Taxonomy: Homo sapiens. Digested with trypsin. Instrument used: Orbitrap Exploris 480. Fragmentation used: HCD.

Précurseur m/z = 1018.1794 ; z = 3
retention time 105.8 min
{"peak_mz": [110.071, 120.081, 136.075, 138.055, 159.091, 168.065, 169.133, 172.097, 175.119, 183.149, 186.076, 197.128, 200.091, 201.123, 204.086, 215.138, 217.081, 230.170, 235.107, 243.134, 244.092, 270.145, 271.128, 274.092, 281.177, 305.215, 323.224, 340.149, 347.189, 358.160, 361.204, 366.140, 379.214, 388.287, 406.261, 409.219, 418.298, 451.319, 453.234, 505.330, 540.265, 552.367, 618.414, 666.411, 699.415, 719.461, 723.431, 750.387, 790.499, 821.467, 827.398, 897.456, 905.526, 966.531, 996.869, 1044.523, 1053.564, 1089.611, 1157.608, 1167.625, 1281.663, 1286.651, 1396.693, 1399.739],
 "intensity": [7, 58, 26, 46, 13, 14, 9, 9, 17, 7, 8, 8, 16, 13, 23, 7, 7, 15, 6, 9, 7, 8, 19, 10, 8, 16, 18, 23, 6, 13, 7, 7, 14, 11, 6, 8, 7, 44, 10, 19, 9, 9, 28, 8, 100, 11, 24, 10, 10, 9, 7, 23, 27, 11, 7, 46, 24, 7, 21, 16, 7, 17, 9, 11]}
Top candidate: [TMTpro]-TVITADFDNDQELEIFFNNIAYR
Assignment confidence: 99%
Not ruled out: none
Modified residues: a TMTpro tag on the N-terminus; Calculated mass: 3051.5150 Da; Backbone bonds with an ion: 17 of 22; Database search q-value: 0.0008; Species: Homo sapiens; Order not shown by the fragments: F7-D8, Q11-E12, N18-I20, A21-Y22
Explained peaks: [(120.081, "Imm-F"), (1044.523, "y8"), (618.414, "b3"), (905.526, "b6"), (136.075, "Imm-Y"), (897.456, "y7"), (1157.608, "y9"), (505.330, "b2"), (1286.651, "y10"), (175.119, "y1"), (1167.625, "b8"), (305.215, "whole tag"), (1399.739, "y11"), (719.461, "b4"), (750.387, "y6"), (790.499, "b5"), (1396.693, "b10"), (409.219, "y3"), (1281.663, "b9"), (406.261, "b1")]